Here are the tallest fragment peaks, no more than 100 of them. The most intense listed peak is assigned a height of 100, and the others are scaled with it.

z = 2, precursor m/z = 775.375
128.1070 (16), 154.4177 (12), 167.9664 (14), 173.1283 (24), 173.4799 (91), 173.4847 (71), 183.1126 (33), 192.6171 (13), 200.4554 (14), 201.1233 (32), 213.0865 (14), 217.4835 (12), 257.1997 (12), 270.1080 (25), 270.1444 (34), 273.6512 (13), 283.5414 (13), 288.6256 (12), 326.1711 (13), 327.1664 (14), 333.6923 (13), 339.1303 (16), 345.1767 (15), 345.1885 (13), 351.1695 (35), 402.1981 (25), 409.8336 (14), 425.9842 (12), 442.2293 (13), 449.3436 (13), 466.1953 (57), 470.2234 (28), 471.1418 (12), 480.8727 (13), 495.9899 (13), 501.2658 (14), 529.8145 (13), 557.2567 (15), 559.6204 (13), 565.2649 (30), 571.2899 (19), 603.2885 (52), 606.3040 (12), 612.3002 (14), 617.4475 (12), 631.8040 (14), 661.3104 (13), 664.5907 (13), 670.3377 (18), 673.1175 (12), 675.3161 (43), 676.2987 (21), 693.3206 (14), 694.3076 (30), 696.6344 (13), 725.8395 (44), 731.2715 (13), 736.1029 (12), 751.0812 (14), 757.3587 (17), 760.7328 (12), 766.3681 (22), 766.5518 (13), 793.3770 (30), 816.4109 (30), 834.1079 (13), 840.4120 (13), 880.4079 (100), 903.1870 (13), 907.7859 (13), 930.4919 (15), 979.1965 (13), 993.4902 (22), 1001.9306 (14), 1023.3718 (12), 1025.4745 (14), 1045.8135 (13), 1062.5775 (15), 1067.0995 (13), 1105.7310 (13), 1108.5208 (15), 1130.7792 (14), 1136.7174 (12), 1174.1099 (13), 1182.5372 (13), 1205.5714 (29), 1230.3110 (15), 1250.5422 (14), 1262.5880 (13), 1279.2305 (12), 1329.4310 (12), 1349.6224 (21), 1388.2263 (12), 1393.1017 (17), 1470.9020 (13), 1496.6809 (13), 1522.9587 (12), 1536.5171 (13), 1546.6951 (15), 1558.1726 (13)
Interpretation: VTSGPDLSVEVN[+0.9840]GM[+15.9949]K
Match confidence: 99%
Alternative assignments: n/a
PTMs: deamidation on N12 and oxidation on M14
Elemental formula: C64H108N16O26S
Calculated monoisotopic mass: 1548.7341 Da
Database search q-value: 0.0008
From protein: dihydropyrimidine dehydrogenase (NADP(+)) (CHLRE_13g578750v5, A0A2K3D064)
Position in protein: 55-69
Observed mass: 1548.735 Da
Order not shown by the fragments: G13-K15
Explained peaks: a2+ (173.1283), b2-H2O+ (183.1126), b2+ (201.1233), internal PD (213.0865), internal GPD (270.1080), b3-H2O+ (270.1444), internal PDL (326.1711), b4-H2O+ (327.1664), b4+ (345.1767), y3+ (351.1695), y4-CH4SO+ (402.1981), b5+ (442.2293), y4+ (466.1953), y5-CH4SO+ (501.2658), b6+ (557.2567), y5+ (565.2649), y11-CH4SO++ (571.2899), y11++ (603.2885), y12++ (631.8040), b7+ (670.3377), y13++ (675.3161), y6-H2O+ (676.2987), y6+ (694.3076), y14++ (725.8395), p-H2O++ (766.3681), y7+ (793.3770), y8-CH4SO+ (816.4109), y8+ (880.4079), y9+ (993.4902), y10+ (1108.5208), y11+ (1205.5714), y12+ (1262.5880), y13+ (1349.6224)

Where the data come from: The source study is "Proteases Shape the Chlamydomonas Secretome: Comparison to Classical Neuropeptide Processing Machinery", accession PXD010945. Sample species: Chlamydomonas reinhardtii. Conditions of this sample: material: soluble secretome of mating gametes; extract: SDS-PAGE gel slice, tryptic digest. Proteins were cut into peptides with trypsin. Fragmentation: HCD; instrument: Orbitrap Fusion.